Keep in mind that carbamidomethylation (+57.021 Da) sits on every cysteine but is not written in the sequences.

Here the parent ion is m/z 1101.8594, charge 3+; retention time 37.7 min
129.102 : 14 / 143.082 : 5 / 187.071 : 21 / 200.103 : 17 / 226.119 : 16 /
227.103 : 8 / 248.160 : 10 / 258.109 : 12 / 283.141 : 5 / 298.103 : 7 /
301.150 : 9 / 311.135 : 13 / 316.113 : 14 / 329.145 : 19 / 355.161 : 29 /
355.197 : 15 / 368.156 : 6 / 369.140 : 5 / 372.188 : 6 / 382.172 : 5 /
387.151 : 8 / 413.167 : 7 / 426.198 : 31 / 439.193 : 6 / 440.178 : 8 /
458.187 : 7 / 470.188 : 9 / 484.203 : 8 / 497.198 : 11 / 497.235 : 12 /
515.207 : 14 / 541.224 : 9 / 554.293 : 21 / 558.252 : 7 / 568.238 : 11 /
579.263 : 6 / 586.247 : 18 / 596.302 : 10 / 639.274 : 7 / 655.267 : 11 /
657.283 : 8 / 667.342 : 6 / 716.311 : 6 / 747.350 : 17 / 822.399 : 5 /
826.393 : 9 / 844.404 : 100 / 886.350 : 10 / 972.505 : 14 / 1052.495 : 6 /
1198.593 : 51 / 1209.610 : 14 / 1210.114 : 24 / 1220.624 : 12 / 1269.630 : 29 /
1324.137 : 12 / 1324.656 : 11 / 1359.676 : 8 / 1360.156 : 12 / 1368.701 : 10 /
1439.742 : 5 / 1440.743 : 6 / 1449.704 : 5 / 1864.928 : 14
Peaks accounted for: {"y2": 248.160, "y5": 579.263, "y7": 747.350, "y8": 844.404, "y9": 972.505, "y11": 1198.593, "y12": 1269.630, "y13": 1368.701, "y14": 1439.742, "y18": 1864.928, "y23++": 1209.610, "y26++": 1324.137, "y27++": 1359.676, "b2": 143.082, "b3": 200.103, "b4": 329.145, "b5": 458.187, "b6": 515.207, "b7": 586.247, "b8": 657.283, "b11": 886.350, "y1-H2O": 129.102, "y8-H2O": 826.393, "b4-H2O": 311.135, "b5-H2O": 440.178, "b6-H2O": 497.198, "b7-H2O": 568.238, "b8-H2O": 639.274, "a4": 301.150, "a7": 558.252, "internal GE": 187.071, "internal PQ": 226.119, "internal PE": 227.103, "internal QE": 258.109, "internal GEE-H2O": 298.103, "internal GEE": 316.113, "internal PQE": 355.161, "internal PEK": 355.197, "internal AGEE": 387.151, "internal PQEA": 426.198, "internal DPQE": 470.188, "internal PQEAA": 497.235, "internal PQEAK": 554.293, "internal PQEAAV": 596.302, "y23++ M+1": 1210.114, "y14 M+1": 1440.743}
Top hit: AAGEEGAAGGDPQEAKPQEAAVAPEKPPASDETK
ID confidence: 0.99
Modified residues: none; Share of listed intensity explained: 85%; Bond coverage: 18 of 33; Species: Homo sapiens; Observed mass: 3302.556 Da

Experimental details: The sample under study is from Homo sapiens. The sample: clinical group: histologically normal; time: fetal; material: brain; extract: basic reversed-phase peptide fractionation; method: basic reversed-phase fractionation, LTQ Orbitrap Elite; fraction: 15. Fragment ions were generated by HCD.